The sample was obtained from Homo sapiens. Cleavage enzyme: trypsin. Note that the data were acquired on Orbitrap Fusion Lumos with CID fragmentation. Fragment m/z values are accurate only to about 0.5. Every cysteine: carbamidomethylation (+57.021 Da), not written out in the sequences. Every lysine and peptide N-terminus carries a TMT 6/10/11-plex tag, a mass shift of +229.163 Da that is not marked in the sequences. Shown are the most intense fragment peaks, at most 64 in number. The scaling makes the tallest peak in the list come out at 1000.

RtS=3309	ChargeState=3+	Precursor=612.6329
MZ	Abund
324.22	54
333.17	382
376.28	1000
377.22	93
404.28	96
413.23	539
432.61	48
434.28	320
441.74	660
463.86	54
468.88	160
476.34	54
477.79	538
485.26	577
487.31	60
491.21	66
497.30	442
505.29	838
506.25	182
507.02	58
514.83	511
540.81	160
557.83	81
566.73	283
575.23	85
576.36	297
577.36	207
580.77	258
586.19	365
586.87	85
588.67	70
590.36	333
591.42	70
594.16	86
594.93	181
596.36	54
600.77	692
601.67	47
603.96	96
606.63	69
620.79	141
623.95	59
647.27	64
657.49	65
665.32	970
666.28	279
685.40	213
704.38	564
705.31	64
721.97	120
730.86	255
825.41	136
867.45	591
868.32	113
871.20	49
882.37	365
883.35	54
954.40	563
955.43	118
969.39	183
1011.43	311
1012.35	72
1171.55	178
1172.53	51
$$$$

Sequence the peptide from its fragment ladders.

Neutral mass 1834.877 Da (precursor m/z 612.6329, 3+).

y series, read from the C-terminus, starting from water plus a proton (19.018):
y1 376.28: +357.26 = K(+229.16)
y2 505.29: +129.01 = E
y3 665.32: +160.03 = C(+57.02)
y4 825.41: +160.09 = C(+57.02)
y5 882.37: +56.96 = G
y6 969.39: +87.02 = S
From: last y ion; to: whole peptide (MH+); difference: 866.49 = a gap of unknown composition

b ions read from the N-terminal end; the starting point is a proton (1.007):
b2 491.21: +490.20 = perhaps C(+57.02) + T, or F + N, or M(+15.99) + N, after taking off the terminal +229.16 (order unknown)
b3 590.36: +99.15 = V
b4 704.38: +114.02 = N
b5 867.45: +163.07 = Y
b6 954.40: +86.95 = S
b7 1011.43: +57.03 = G
b8 1171.55: +160.12 = C(+57.02)
From the last b ion up to MH+ less water: 646.32 = a gap of unknown composition

Together the steps give [gap 490.20]VNYSGCCEK, with each open stretch written as its mass.

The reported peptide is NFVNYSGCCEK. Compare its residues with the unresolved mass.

[TMT6plex]-NF accounts for the 490.20 gap (calc. 490.274).
Total: 1834.875 Da calculated, 1834.877 Da from the precursor.

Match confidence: confident, 99%
Fragment ions:
y1 376.28
y3 665.32
y2 505.29
y5++ 441.74
b5 867.45
y6++ 485.26
b4 704.38
b6 954.40
y4++ 413.23
b6++ 477.79
b7-H2O++ 497.30
y3++ 333.17
y5 882.37
b8++ 586.19
b3 590.36
b5++ 434.28
b7 1011.43
y7++ 566.73
b10++ 730.86
y6 969.39
b8 1171.55
b6-H2O++ 468.88
y4 825.41
b10-H2O++ 721.97
b6 isotope 955.43
b5 isotope 868.32
y1 isotope 377.22
y7-H2O++ 557.83
b7 isotope 1012.35
b3 isotope 591.42
precursor-H2O+++ 606.63
b2 491.21
b9-H2O++ 657.49
y3-H2O 647.27
b4 isotope 705.31
y2-H2O 487.31
y8++ 623.95
y5 isotope 883.35
y6-H2O++ 476.34
b8 isotope 1172.53